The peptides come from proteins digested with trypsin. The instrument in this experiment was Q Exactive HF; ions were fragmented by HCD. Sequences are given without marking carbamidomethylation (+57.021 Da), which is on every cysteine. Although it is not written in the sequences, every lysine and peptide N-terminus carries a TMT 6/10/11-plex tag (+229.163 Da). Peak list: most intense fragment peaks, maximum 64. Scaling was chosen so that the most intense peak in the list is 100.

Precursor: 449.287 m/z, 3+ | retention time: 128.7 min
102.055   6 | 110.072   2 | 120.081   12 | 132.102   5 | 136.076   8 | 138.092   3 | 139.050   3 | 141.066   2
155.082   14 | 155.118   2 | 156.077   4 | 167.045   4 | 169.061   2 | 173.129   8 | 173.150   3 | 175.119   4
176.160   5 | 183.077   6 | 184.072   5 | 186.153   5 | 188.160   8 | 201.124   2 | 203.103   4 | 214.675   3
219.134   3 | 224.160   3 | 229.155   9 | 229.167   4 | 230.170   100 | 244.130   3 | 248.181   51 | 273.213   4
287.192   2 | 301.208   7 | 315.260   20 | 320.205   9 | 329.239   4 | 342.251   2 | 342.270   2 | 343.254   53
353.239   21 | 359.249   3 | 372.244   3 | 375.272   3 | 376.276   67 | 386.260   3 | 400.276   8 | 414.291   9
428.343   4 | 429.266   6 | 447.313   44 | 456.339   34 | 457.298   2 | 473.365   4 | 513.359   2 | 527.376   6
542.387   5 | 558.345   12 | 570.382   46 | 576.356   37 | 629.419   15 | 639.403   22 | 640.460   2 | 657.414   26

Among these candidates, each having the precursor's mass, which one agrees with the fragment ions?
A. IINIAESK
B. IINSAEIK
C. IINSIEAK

C - IINSIEAK. Matched b and y ions per candidate: 4 for A, 5 for B and 8 for C.

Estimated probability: 0.99
Ion assignments: cleaved tag = 230.170; y1 = 376.276; b1 = 343.254; b3 = 570.382; y2 = 447.313; y3 = 576.356; b2 = 456.339; b4 = 657.414; b4-H2O = 639.403; a1 = 315.260; a4 = 629.419; y3-H2O = 558.345; int SI-CO = 173.129; immonium E = 102.055; a3 = 542.387; a2 = 428.343; y2^2+ = 224.160; y1-NH3 = 359.249; int SI = 201.124